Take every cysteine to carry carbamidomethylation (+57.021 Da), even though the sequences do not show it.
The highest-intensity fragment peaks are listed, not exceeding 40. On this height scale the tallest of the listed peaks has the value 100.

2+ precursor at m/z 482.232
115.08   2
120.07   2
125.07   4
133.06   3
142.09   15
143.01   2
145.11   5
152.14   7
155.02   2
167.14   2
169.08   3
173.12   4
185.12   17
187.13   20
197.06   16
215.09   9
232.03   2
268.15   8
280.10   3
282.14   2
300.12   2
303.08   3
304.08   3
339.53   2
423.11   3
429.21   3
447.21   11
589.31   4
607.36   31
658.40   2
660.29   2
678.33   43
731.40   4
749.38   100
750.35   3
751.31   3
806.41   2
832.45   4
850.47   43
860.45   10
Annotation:
185.12  y1 +R(+10)
300.12  y2 +D
447.21  y3 +F
607.36  y4 +C
304.08  y4++
678.33  y5 +A
749.38  y6 +A
850.47  y7 +T
215.09  b2 +LT
167.14  y1-H2O
429.21  y3-H2O
589.31  y4-H2O
660.29  y5-H2O
731.40  y6-H2O
832.45  y7-H2O
197.06  b2-H2O
268.15  b3-H2O
187.13  a2
120.07  Imm-F
750.35  y6 13C
Possible identities:
* LTAACFDR(+10)	confident
Bonds covered: 7 of 7
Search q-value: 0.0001
Protein match: Beta-galactosidase (lacZ, P00722)
Protein positions: 911-918
Organism: Escherichia coli
Observed mass: 962.449 Da

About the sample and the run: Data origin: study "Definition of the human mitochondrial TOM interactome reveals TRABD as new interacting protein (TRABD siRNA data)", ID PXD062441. Sample organism: Homo sapiens. Sample conditions: strain: HEK293 Flp-In T-REx; material: whole cell lysate; medium: SILAC DMEM high glucose with 10% dialyzed FBS; time: 72 h after siRNA transfection; silac mix: TRABD siRNA versus non-targeting siRNA. Peptides were generated by digestion with trypsin. The instrument in this experiment was Orbitrap Ascend; ions were fragmented by HCD. Expect fragment mass errors of up to 0.5 m/z.